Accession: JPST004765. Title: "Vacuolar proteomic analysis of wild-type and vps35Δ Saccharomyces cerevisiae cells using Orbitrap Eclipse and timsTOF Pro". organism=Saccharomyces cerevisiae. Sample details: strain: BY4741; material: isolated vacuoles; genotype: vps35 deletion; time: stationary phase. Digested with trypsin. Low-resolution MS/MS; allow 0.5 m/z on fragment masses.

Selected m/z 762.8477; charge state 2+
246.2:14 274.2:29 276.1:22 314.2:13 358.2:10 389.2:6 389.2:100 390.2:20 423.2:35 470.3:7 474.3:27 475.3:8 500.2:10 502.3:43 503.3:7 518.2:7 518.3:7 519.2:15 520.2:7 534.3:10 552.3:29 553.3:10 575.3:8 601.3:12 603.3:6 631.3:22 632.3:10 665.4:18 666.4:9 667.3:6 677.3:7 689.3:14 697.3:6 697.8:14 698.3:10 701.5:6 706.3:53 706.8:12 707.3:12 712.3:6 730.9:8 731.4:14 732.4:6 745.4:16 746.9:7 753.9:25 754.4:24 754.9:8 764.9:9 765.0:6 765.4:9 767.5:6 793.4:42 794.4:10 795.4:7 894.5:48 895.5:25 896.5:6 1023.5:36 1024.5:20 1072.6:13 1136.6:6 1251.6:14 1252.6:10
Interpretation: LC[+57.0215]DLETQLEM[+15.9949]EK, probability 99%
Chemical formula: C62H105N15O25S2 | Calculated mass: 1523.6847 Da | Precursor error: -2.6 ppm | Backbone bonds with an ion: 10 of 11 | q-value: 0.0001 | Species: Saccharomyces cerevisiae | Order not fixed by the main ion series: E11-K12
Fragment ions:
246.2 14 a2
274.2 29 b2
276.1 22 y2
314.2 13 n/a
358.2 10 n/a
389.2 6 n/a
389.2 100 b3
390.2 20 b3 iso1
423.2 35 y3
470.3 7 n/a
474.3 27 a4
475.3 8 n/a
500.2 10 n/a
502.3 43 b4
503.3 7 b4 iso1
518.2 7 n/a
518.3 7 n/a
519.2 15 n/a
520.2 7 n/a
534.3 10 y4-H2O
552.3 29 y4
553.3 10 y4 iso1
575.3 8 n/a
601.3 12 n/a
603.3 6 a5
631.3 22 b5
632.3 10 b5 iso1
665.4 18 y5
666.4 9 y5 iso1
667.3 6 n/a
677.3 7 n/a
689.3 14 n/a
697.3 6 y11-H2O++
697.8 14 n/a
698.3 10 n/a
701.5 6 n/a
706.3 53 y11++
706.8 12 n/a
707.3 12 n/a
712.3 6 n/a
730.9 8 n/a
731.4 14 n/a
732.4 6 b6
745.4 16 n/a
746.9 7 n/a
753.9 25 precursor-H2O++
754.4 24 n/a
754.9 8 n/a
764.9 9 n/a
765.0 6 n/a
765.4 9 n/a
767.5 6 n/a
793.4 42 y6
794.4 10 y6 iso1
795.4 7 n/a
894.5 48 y7
895.5 25 y7 iso1
896.5 6 n/a
1023.5 36 y8
1024.5 20 y8 iso1
1072.6 13 n/a
1136.6 6 y9
1251.6 14 y10
1252.6 10 y10 iso1